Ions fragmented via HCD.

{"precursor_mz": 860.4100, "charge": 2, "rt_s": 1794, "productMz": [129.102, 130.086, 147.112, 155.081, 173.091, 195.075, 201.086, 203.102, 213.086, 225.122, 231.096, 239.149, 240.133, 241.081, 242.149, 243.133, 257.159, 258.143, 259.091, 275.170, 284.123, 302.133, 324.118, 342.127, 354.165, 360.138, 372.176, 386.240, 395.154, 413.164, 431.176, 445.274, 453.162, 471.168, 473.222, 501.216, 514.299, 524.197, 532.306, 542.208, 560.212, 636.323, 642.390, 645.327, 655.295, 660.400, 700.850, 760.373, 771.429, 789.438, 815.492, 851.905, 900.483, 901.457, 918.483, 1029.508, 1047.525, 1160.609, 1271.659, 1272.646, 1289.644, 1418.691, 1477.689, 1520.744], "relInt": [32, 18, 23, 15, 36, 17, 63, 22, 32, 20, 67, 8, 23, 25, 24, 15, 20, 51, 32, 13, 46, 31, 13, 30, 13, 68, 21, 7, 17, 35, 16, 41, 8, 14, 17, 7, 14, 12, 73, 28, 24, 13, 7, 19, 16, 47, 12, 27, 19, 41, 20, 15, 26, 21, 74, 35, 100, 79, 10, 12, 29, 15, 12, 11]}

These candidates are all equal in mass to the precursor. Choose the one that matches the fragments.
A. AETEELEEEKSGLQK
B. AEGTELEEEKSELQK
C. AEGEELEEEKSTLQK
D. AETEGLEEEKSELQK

Answer: A

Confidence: firm, 99%
Fragment assignments: 129.102 [y1-H2O], 130.086 [y1-NH3], 147.112 [y1], 173.091 [a2], 201.086 [b2], 203.102 [int. ET-CO], 213.086 [int. ET-H2O], 225.122 [int. EL-H2O], 231.096 [int. ET], 241.081 [int. EE-H2O], 242.149 [int. LQ], 243.133 [int. EL], 257.159 [y2-H2O], 258.143 [y2-NH3], 259.091 [int. EE], 275.170 [y2], 284.123 [b3-H2O], 302.133 [b3], 342.127 [int. ETE-H2O], 354.165 [int. EEL-H2O], 360.138 [int. ETE], 372.176 [int. EEL], 386.240 [int. KSGL], 413.164 [b4-H2O], 431.176 [b4], 445.274 [y4], 473.222 [int. TEEL], 501.216 [int. EELE], 514.299 [y5-H2O], 532.306 [y5], 542.208 [b5-H2O], 560.212 [b5], 636.323 [y11-H2O++], 642.390 [y6-H2O], 645.327 [y11++], 655.295 [b6-H2O], 660.400 [y6], 700.850 [y12-H2O++], 760.373 [y13++], 771.429 [y7-H2O], 789.438 [y7], 851.905 [precursor-NH3++], 901.457 [y8-NH3], 918.483 [y8], 1029.508 [y9-H2O], 1047.525 [y9], 1160.609 [y10], 1289.644 [y11], 1418.691 [y12]